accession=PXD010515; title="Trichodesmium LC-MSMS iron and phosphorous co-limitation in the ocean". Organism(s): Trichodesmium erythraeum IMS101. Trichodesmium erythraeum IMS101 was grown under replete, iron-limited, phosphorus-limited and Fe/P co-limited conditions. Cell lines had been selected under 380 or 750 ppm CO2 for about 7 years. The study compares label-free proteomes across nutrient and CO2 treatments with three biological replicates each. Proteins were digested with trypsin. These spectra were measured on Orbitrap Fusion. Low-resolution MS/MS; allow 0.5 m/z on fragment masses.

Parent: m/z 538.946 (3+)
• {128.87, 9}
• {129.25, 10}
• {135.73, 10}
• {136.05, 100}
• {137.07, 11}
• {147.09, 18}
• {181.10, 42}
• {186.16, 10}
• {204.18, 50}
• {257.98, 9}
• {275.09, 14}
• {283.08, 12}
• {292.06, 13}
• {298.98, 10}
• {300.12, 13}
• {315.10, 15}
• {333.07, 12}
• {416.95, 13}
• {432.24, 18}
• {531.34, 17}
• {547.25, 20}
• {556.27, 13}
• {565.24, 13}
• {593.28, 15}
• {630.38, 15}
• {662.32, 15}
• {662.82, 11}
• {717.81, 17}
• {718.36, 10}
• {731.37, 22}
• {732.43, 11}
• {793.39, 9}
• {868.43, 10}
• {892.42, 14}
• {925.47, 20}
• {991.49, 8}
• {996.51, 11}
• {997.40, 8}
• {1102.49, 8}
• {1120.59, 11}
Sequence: YQGGVNAGHTVVVEGK (prob. 99%)
Calculated monoisotopic mass: 1613.8162 Da
Matched intensity: 58%
Taxon: Trichodesmium erythraeum
Neutral mass: 1613.816 Da
Residues whose order the peaks leave open: Y1-Q2, G3-V5
What each peak is: 136.05 -> immonium Y | 147.09 -> y1 | 186.16 -> y2-H2O | 204.18 -> y2 | 275.09 -> b2-NH3 | 292.06 -> b2 | 315.10 -> y3-H2O | 333.07 -> y3 | 432.24 -> y4 | 531.34 -> y5 | 556.27 -> y11++ | 630.38 -> y6 | 662.82 -> y14++ | 731.37 -> y7 | 732.43 -> y7 isotope | 868.43 -> y8 | 925.47 -> y9 | 996.51 -> y10 | 997.40 -> y10 isotope